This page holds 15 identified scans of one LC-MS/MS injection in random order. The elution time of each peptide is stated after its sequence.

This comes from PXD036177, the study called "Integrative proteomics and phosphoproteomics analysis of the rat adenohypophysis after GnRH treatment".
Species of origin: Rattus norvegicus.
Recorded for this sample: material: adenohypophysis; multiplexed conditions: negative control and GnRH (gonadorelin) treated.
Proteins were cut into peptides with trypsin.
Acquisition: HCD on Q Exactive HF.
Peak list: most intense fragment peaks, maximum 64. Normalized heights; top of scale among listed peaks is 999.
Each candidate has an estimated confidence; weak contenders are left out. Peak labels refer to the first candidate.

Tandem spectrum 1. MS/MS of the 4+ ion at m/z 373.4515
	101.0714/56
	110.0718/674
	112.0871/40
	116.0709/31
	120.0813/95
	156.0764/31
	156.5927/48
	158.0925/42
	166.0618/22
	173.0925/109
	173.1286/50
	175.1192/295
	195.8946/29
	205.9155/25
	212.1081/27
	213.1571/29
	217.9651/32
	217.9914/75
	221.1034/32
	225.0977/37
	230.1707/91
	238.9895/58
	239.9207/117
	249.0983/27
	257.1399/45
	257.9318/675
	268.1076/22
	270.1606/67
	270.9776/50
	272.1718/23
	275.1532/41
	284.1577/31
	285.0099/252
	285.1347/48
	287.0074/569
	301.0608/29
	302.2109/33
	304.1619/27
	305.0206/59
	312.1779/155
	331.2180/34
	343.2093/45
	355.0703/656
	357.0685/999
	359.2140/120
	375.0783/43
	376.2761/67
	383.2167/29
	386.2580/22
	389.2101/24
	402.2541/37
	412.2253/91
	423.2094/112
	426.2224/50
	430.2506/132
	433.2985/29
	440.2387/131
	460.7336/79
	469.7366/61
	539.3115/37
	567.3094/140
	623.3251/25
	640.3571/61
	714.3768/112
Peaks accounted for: 101.0714 immonium Q, 110.0718 immonium H, 112.0871 immonium R-NH3, 120.0813 immonium F, 156.5927 y2++, 158.0925 y1-NH3, 175.1192 y1, 212.1081 y3-NH3++, 230.1707 whole tag, 275.1532 b3-H2O++, 284.1577 b3++, 312.1779 y2, 331.2180 a1, 359.2140 b1, 389.2101 y6++, 402.2541 a2, 423.2094 y3-NH3, 426.2224 b5++, 430.2506 b2, 440.2387 y3, 460.7336 b6-H2O++, 469.7366 b6++, 539.3115 a3, 567.3094 b3, 623.3251 y5-NH3, 640.3571 y5, 714.3768 b4
Putative peptide: [+229.1629]-EAHFHSLQHR
Match confidence: confident
Not ruled out: none
tR = 9.1 min

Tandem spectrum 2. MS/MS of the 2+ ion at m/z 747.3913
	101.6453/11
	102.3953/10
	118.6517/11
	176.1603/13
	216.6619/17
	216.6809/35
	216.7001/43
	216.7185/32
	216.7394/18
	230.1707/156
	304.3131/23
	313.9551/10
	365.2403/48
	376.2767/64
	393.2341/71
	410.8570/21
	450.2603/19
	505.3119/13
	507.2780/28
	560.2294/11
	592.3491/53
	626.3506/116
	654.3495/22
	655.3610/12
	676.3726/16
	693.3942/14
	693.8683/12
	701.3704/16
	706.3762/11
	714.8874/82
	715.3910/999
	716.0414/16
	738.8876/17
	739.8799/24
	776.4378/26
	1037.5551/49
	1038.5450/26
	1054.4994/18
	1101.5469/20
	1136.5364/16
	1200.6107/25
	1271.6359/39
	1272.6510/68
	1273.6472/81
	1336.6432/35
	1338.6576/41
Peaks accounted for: 230.1707 whole tag, 365.2403 a1, 376.2767 y1, 393.2341 b1, 450.2603 b2, 505.3119 y2, 507.2780 b3, 592.3491 y3, 626.3506 a4, 654.3495 b4, 676.3726 y4-NH3, 693.3942 y4, 715.3910 precursor-CH4SO++, 738.8876 precursor-NH3++, 776.4378 y5-CH4SO, 1037.5551 y8-CH4SO, 1054.4994 b8-CH4SO, 1101.5469 y8
Putative peptide: [+229.1629]-YGGFM[+15.9949]TSEK[+229.1629]
Match confidence: confident
Not ruled out: none
tR = 27.7 min

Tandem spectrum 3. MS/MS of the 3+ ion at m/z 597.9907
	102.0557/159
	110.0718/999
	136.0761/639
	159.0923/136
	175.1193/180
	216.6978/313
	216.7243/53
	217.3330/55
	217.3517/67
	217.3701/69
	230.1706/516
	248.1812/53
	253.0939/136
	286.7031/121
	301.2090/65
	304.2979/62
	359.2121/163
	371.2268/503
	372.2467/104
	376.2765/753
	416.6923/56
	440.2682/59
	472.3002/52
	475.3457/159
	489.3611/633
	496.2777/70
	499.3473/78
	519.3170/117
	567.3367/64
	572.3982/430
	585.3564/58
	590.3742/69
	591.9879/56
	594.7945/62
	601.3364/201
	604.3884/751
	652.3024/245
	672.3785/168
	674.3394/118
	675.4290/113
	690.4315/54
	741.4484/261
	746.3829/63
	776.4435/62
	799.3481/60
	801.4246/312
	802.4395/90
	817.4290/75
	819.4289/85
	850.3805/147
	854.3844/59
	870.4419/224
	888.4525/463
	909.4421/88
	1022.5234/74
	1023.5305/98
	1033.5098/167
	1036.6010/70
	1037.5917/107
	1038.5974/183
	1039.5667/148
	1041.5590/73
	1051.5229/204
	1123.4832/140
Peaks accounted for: 102.0557 immonium E, 110.0718 immonium H, 136.0761 immonium Y, 230.1706 whole tag, 253.0939 internal HD, 359.2121 b1, 371.2268 y4++, 376.2765 y1, 472.3002 b2, 489.3611 y2, 496.2777 y6++, 591.9879 precursor-H2O+++, 594.7945 b8++, 601.3364 b3, 604.3884 y3, 652.3024 b9++, 672.3785 b4, 741.4484 y4, 801.4246 b5, 870.4419 b6-H2O, 888.4525 b6, 1033.5098 b7-H2O, 1051.5229 b7
Putative peptide: [+229.1629]-ELEAESYHDIK[+229.1629]
Match confidence: confident
Not ruled out: none
tR = 28.6 min

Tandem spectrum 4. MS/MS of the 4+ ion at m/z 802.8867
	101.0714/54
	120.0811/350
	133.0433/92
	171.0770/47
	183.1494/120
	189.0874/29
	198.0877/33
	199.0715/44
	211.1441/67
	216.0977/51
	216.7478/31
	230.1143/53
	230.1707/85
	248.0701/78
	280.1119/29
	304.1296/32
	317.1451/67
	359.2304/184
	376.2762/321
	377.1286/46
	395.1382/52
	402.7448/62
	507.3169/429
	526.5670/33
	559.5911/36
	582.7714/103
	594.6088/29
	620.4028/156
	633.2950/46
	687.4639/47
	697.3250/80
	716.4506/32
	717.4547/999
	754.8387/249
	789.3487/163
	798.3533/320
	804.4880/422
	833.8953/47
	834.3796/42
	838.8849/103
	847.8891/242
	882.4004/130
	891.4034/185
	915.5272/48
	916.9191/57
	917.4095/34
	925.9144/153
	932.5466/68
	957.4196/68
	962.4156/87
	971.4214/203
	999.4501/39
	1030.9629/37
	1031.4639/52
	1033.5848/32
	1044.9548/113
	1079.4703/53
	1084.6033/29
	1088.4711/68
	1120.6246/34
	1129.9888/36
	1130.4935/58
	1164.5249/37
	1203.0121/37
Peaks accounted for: 101.0714 immonium Q, 120.0811 immonium F, 133.0433 immonium C(cam), 171.0770 internal ST-H2O, 183.1494 internal PL-CO, 189.0874 internal ST, 198.0877 internal QS-H2O, 211.1441 internal PL, 216.0977 internal QS, 230.1143 internal TQ, 230.1707 whole tag, 248.0701 internal SC[+57.0215], 317.1451 internal STQ, 359.2304 y4++, 376.2762 y1, 377.1286 internal SC[+57.0215]F-H2O, 395.1382 internal SC[+57.0215]F, 402.7448 y5++, 507.3169 y2, 582.7714 b7++, 620.4028 y3, 633.2950 b8++, 697.3250 b9++, 717.4547 y4, 754.8387 b10++, 789.3487 b11-H2O++, 798.3533 b11++, 804.4880 y5, 838.8849 b12-H2O++, 847.8891 b12++, 882.4004 b13-H2O++, 891.4034 b13++, 932.5466 y6, 962.4156 b14-H2O++, 971.4214 b14++, 1033.5848 y7, 1044.9548 b15++, 1079.4703 b16-H2O++, 1088.4711 b16++, 1120.6246 y8, 1129.9888 b17-H2O++, 1130.4935 b17-H2O++ M+1, 1164.5249 b7
Putative peptide: [+229.1629]-TLREC[+57.0215]C[+57.0215]DTQDSVSC[+57.0215]FSTQSPLMK[+229.1629]
Match confidence: confident
Not ruled out: none
tR = 40.5 min

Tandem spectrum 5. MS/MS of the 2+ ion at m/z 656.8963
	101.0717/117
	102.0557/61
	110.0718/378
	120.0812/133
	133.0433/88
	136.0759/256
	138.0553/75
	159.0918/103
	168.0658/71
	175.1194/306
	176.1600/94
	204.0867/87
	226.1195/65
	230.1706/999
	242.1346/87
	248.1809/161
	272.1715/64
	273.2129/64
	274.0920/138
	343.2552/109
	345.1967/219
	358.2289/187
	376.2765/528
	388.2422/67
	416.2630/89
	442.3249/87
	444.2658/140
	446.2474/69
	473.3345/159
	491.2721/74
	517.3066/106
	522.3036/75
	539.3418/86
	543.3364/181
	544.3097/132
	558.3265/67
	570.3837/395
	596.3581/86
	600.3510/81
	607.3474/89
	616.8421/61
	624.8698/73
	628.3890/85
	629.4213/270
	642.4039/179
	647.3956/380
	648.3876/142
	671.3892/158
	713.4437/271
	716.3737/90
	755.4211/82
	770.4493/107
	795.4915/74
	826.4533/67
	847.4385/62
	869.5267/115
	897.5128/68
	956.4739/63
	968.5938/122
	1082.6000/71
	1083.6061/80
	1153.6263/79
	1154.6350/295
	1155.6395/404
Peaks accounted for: 101.0717 immonium Q, 175.1194 y1, 230.1706 whole tag, 345.1967 b1, 416.2630 y3, 444.2658 b2, 543.3364 b3, 600.3510 y5, 642.4039 b4, 648.3876 precursor-NH3++, 671.3892 y6, 713.4437 b5, 770.4493 y7, 869.5267 y8, 897.5128 b7, 968.5938 y9
Putative peptide: [+229.1629]-DVVVAPSQLR
Match confidence: confident
Not ruled out: none
tR = 33.1 min

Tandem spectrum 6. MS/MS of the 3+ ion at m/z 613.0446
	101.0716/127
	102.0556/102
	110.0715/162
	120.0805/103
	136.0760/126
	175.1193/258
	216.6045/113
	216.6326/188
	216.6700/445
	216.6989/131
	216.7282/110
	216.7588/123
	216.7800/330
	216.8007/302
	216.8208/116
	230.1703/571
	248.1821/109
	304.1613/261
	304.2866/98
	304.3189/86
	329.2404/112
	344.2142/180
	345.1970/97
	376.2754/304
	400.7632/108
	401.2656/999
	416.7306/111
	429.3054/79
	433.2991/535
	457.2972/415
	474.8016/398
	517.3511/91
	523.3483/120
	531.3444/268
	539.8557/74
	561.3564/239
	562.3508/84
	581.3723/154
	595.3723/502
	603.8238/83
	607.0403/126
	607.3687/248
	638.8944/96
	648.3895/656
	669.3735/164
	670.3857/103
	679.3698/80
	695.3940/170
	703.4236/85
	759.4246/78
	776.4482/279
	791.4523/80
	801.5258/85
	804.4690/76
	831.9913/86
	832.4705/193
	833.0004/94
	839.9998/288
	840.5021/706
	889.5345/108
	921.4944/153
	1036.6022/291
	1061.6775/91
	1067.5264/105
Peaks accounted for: 101.0716 immonium Q, 120.0805 immonium F, 230.1703 whole tag, 329.2404 b1, 376.2754 y1, 401.2656 b3++, 433.2991 y2, 474.8016 b4++, 531.3444 b5++, 561.3564 y3, 595.3723 b6++, 607.0403 precursor-H2O+++, 607.3687 precursor-NH3+++, 638.8944 b7++, 648.3895 y4, 759.4246 y5-NH3, 776.4482 y5, 801.5258 b3, 889.5345 y6, 1036.6022 y7, 1061.6775 b5
Putative peptide: [+229.1629]-VK[+229.1629]DFLQSQGK[+229.1629]
Match confidence: confident
Not ruled out: none
tR = 38.1 min

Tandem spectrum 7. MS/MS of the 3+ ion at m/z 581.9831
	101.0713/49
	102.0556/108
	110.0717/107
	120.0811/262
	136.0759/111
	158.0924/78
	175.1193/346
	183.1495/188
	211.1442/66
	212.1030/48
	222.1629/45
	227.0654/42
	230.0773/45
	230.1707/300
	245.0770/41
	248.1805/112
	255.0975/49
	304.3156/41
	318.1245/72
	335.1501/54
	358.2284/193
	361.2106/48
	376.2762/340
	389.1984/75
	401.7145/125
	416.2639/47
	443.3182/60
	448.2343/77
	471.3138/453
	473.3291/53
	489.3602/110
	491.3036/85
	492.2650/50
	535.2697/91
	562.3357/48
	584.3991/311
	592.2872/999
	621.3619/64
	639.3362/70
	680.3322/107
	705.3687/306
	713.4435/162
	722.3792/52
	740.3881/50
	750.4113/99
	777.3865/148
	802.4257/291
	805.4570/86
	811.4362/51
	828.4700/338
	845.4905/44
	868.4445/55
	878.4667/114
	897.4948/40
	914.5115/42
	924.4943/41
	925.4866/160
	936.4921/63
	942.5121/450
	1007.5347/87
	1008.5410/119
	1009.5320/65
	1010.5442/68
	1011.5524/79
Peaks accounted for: 101.0713 immonium Q, 102.0556 immonium E, 158.0924 y1-NH3, 175.1193 y1, 183.1495 internal PL-CO, 211.1442 internal PL, 212.1030 internal NP, 227.0654 internal ED-H2O, 230.0773 internal DN, 230.1707 whole tag, 245.0770 internal ED, 318.1245 y2-NH3, 335.1501 y2, 358.2284 b1, 401.7145 y7++, 443.3182 a2, 448.2343 y3, 471.3138 b2, 535.2697 y4, 584.3991 b3, 592.2872 y5, 705.3687 y6, 713.4435 b4, 802.4257 y7, 811.4362 b5-NH3, 828.4700 b5, 914.5115 a6, 924.4943 b6-H2O, 925.4866 b6-NH3, 942.5121 b6
Putative peptide: [+229.1629]-QIIEDNPLGSLC[+57.0215]R
Match confidence: confident
Not ruled out: none
Likely co-fragmented peptide: [+229.1629]-DFFTAGTPGETAFR/3 at m/z 582.63, with 492.2650 b2, 639.3362 b3, 740.3881 b4, 777.3865 y7, 868.4445 b6
tR = 45.4 min

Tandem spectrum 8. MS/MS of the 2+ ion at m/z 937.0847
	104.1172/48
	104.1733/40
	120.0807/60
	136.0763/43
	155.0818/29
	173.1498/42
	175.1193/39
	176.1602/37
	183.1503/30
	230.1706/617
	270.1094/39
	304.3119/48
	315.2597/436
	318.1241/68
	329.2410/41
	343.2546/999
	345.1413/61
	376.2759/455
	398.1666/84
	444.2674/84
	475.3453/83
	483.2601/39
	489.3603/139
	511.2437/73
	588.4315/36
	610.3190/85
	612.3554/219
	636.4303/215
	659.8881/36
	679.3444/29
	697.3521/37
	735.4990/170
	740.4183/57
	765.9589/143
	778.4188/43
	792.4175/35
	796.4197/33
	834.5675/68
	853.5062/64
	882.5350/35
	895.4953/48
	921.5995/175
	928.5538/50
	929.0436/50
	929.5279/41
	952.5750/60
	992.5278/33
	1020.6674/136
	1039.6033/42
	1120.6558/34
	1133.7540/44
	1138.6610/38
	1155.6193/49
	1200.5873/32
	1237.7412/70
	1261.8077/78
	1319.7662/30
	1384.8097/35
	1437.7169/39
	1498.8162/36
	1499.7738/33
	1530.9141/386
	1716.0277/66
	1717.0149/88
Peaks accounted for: 120.0807 immonium F, 155.0818 internal PG, 230.1706 whole tag, 270.1094 internal PGD, 315.2597 a1, 343.2546 b1, 376.2759 y1, 398.1666 internal PGDQ, 489.3603 y2, 610.3190 internal PGDQIV, 612.3554 b4, 636.4303 y3, 735.4990 y4, 740.4183 b5, 765.9589 y12++, 834.5675 y5, 853.5062 b6, 921.5995 y6, 952.5750 b7, 1020.6674 y7, 1039.6033 b8, 1120.6558 b9-H2O, 1133.7540 y8, 1138.6610 b9, 1237.7412 b10, 1261.8077 y9, 1384.8097 b11, 1530.9141 y12
Putative peptide: [+229.1629]-IPGDQIVSVVFIK[+229.1629]
Match confidence: confident
Not ruled out: none
tR = 52.4 min

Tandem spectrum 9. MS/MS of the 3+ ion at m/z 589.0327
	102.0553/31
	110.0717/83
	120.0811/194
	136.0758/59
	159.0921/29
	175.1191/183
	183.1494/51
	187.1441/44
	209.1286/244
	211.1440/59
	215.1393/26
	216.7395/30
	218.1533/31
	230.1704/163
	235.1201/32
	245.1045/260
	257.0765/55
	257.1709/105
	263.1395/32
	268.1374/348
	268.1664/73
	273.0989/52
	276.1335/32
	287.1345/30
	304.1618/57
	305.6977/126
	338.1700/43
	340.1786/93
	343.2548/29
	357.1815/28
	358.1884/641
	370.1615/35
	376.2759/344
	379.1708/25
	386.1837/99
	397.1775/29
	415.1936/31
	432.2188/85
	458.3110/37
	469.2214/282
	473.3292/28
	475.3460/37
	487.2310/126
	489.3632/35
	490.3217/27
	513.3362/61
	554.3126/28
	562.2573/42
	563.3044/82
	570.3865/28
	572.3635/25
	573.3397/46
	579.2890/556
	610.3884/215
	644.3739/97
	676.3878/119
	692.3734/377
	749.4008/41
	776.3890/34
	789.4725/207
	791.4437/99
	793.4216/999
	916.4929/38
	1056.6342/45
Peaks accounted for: 110.0717 immonium H, 120.0811 immonium F, 230.1704 whole tag, 257.1709 y2++, 268.1664 internal PLG, 305.6977 y3++, 376.2759 y1, 513.3362 y2, 563.3044 b3, 610.3884 y3, 676.3878 b4, 789.4725 b5, 1056.6342 b8
Putative peptide: [+229.1629]-FADILPLGVPHK[+229.1629]
Match confidence: confident
Not ruled out: none
tR = 48.9 min

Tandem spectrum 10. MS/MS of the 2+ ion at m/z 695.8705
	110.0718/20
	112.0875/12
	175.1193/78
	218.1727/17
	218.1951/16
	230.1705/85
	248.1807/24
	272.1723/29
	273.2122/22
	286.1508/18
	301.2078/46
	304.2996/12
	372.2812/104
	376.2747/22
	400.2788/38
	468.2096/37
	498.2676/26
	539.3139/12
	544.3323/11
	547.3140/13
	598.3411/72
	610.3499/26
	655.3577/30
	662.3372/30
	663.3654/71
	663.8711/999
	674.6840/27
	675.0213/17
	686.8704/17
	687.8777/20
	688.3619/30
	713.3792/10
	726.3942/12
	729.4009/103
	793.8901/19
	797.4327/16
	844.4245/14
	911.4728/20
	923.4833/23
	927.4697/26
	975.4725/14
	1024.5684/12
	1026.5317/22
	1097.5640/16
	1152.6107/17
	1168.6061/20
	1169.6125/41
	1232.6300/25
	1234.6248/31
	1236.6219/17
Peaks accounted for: 112.0875 immonium R-NH3, 175.1193 y1, 230.1705 whole tag, 273.2122 a1, 286.1508 y2-NH3, 301.2078 b1, 372.2812 a2, 400.2788 b2, 547.3140 b3, 598.3411 b4-CH4SO, 662.3372 b4, 663.8711 precursor-CH4SO++, 686.8704 precursor-H2O++, 726.3942 b5-CH4SO, 729.4009 y6, 797.4327 b6-CH4SO, 844.4245 y7, 927.4697 y8-CH4SO, 975.4725 b7, 1024.5684 b8-CH4SO, 1026.5317 y9-CH4SO
Putative peptide: [+229.1629]-AVM[+15.9949]DQANLQR
Match confidence: confident
Not ruled out: none
tR = 16.3 min

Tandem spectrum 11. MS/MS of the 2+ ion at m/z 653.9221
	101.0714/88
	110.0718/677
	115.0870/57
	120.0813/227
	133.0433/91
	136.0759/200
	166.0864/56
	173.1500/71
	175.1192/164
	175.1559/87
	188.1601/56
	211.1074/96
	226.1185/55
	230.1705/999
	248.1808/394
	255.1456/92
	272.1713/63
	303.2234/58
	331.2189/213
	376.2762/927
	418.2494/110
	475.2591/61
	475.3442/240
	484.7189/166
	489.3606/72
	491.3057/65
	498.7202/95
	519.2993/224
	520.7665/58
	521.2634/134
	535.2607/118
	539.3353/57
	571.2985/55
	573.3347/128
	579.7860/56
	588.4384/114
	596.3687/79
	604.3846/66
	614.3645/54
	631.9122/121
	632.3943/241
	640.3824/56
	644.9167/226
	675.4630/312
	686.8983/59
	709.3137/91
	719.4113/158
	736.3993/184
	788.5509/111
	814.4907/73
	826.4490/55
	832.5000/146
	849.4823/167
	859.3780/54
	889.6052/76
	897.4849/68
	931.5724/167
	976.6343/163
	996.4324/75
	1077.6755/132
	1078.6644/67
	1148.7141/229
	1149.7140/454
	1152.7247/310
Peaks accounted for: 230.1705 whole tag, 303.2234 a1, 331.2189 b1, 376.2762 y1, 418.2494 b2, 475.3442 y2, 491.3057 a3, 519.2993 b3, 588.4384 y3, 604.3846 a4, 614.3645 b4-H2O, 632.3943 b4, 644.9167 precursor-H2O++, 675.4630 y4, 719.4113 b5, 788.5509 y5, 814.4907 b6-H2O, 832.5000 b6, 889.6052 y6, 931.5724 b7, 976.6343 y7
Putative peptide: [+229.1629]-TSTISLVK[+229.1629]
Match confidence: confident
Not ruled out: none
tR = 37.0 min

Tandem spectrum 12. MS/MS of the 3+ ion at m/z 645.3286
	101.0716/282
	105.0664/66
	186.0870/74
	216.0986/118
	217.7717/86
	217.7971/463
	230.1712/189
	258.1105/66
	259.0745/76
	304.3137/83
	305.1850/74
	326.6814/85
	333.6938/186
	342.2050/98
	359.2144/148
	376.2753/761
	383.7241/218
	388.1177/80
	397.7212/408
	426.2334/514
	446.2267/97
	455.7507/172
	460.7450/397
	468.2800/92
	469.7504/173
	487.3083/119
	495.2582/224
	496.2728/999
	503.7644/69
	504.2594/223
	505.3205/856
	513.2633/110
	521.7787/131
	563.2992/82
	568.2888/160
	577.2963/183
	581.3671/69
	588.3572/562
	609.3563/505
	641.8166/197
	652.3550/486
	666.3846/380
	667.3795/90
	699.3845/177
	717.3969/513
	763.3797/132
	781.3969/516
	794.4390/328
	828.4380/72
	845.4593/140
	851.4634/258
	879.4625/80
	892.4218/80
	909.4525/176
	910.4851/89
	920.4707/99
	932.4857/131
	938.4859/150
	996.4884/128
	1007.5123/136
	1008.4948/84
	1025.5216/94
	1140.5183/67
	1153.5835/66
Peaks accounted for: 101.0716 immonium Q, 186.0870 internal GQ, 216.0986 internal SQ, 230.1712 whole tag, 258.1105 internal QE, 305.1850 b3++, 326.6814 y3++, 333.6938 b4++, 359.2144 b1, 376.2753 y1, 397.7212 b5++, 426.2334 b6++, 446.2267 y5-H2O++, 460.7450 b7-H2O++, 468.2800 a2, 469.7504 b7++, 487.3083 y2-H2O, 496.2728 b2, 504.2594 b8-H2O++, 505.3205 y2, 513.2633 b8++, 568.2888 b9-H2O++, 577.2963 b9++, 581.3671 a3, 588.3572 y3-CH4SO, 609.3563 b3, 641.8166 b10++, 652.3550 y3, 666.3846 b4, 717.3969 y4-CH4SO, 763.3797 y4-H2O, 781.3969 y4, 794.4390 b5, 845.4593 y5-CH4SO, 851.4634 b6, 892.4218 y5-NH3, 909.4525 y5, 920.4707 b7-H2O, 932.4857 y6-CH4SO, 938.4859 b7, 996.4884 y6, 1007.5123 b8-H2O, 1008.4948 b8-NH3, 1025.5216 b8, 1153.5835 b9
Putative peptide: [+229.1629]-EHLGQGSSQEM[+15.9949]EK[+229.1629]
Match confidence: confident
Not ruled out: none
tR = 13.3 min

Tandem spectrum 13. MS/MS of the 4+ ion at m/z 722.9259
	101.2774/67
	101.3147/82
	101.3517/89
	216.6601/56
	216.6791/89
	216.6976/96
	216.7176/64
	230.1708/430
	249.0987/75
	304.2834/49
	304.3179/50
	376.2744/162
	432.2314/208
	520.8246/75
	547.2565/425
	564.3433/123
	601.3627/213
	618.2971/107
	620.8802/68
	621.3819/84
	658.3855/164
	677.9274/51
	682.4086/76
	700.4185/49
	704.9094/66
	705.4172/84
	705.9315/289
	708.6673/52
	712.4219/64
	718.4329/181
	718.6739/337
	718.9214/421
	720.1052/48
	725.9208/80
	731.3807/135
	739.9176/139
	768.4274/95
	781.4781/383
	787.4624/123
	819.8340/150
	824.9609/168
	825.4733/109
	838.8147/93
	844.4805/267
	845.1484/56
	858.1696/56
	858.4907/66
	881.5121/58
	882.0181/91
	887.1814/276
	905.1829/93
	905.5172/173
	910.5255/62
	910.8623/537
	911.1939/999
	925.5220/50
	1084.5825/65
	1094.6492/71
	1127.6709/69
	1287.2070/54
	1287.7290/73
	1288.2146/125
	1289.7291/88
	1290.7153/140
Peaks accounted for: 230.1708 whole tag, 376.2744 y1, 432.2314 b2, 520.8246 y4++, 547.2565 b3, 564.3433 y5++, 601.3627 b7++, 618.2971 b4, 620.8802 y6++, 621.3819 y6++ M+1, 658.3855 b8++, 682.4086 y11+++, 705.9315 y8++, 718.4329 precursor-H2O++++, 718.6739 precursor-NH3++++, 718.9214 precursor-NH3++++ M+1, 720.1052 y12+++, 731.3807 b5, 739.9176 b9++, 768.4274 b10++, 781.4781 y14+++, 787.4624 y9++, 819.8340 y15+++, 824.9609 b11++, 844.4805 y10++, 858.1696 y16+++, 881.5121 b12++, 882.0181 b12++ M+1, 1127.6709 y5
Putative peptide: [+229.1629]-SDDALLK[+229.1629]NYGLLSC[+57.0215]FK[+229.1629]K[+229.1629]
Match confidence: confident
Not ruled out: none
tR = 47.4 min

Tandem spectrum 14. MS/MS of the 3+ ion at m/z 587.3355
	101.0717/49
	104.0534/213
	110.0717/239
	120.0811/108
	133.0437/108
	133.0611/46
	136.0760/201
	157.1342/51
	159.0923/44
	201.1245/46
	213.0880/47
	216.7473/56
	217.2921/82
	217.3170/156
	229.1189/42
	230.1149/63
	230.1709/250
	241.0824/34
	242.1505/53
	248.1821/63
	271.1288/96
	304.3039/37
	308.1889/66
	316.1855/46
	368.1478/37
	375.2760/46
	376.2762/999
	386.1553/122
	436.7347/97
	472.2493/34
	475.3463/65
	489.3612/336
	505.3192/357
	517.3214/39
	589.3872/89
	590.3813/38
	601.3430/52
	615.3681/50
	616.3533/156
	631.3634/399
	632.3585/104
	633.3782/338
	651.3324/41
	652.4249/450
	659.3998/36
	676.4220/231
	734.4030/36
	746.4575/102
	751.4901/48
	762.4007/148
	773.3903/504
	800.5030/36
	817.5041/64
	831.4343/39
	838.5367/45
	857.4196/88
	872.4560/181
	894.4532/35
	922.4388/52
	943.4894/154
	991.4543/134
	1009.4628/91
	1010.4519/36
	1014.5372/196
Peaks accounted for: 101.0717 immonium Q, 230.1709 whole tag, 242.1505 internal VAA, 308.1889 y3-H2O++, 376.2762 y1, 505.3192 y2, 601.3430 b3, 615.3681 y3-H2O, 616.3533 y3-NH3, 633.3782 y3, 746.4575 y4, 773.3903 b5, 817.5041 y5, 872.4560 b6, 943.4894 b7, 1014.5372 b8
Putative peptide: [+229.1629]-ELEGDVAALQEK[+229.1629]
Match confidence: confident
Not ruled out: none
tR = 41.0 min

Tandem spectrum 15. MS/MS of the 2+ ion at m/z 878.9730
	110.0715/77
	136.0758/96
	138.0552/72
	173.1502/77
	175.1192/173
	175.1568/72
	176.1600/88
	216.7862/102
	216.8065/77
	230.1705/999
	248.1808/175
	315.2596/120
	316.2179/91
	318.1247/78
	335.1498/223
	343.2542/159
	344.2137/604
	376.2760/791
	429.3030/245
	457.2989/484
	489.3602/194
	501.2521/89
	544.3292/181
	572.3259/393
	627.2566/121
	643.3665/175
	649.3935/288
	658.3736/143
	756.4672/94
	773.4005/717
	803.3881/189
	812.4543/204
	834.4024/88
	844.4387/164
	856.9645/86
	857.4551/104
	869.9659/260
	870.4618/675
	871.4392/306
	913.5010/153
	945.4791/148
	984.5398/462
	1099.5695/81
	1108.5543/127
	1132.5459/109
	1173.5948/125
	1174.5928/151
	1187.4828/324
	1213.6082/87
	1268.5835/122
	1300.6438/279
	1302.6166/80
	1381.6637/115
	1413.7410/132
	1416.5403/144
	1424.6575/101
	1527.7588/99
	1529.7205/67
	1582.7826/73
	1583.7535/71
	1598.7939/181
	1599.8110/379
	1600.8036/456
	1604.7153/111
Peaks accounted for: 136.0758 immonium Y, 230.1705 whole tag, 316.2179 a1, 344.2137 b1, 376.2760 y1, 429.3030 a2, 457.2989 b2, 489.3602 y2, 544.3292 b3, 649.3935 y3, 658.3736 b4, 773.4005 b5, 812.4543 y4, 844.4387 b6, 869.9659 precursor-H2O++, 870.4618 precursor-NH3++, 913.5010 y5, 945.4791 b7, 984.5398 y6, 1099.5695 y7, 1108.5543 b8, 1213.6082 y8, 1268.5835 b9, 1300.6438 y9, 1381.6637 b10, 1413.7410 y10
Putative peptide: [+229.1629]-NISNDATYC[+57.0215]IK[+229.1629]
Match confidence: confident
Not ruled out: none
Likely co-fragmented peptide: [+229.1629]-INDALSC[+57.0215]EYEC[+57.0215]R/2 at m/z 879.91, with 175.1192 y1, 335.1498 y2, 572.3259 b3, 627.2566 y4, 643.3665 b4, 1132.5459 b8, 1187.4828 y9, 1424.6575 b10
tR = 33.2 min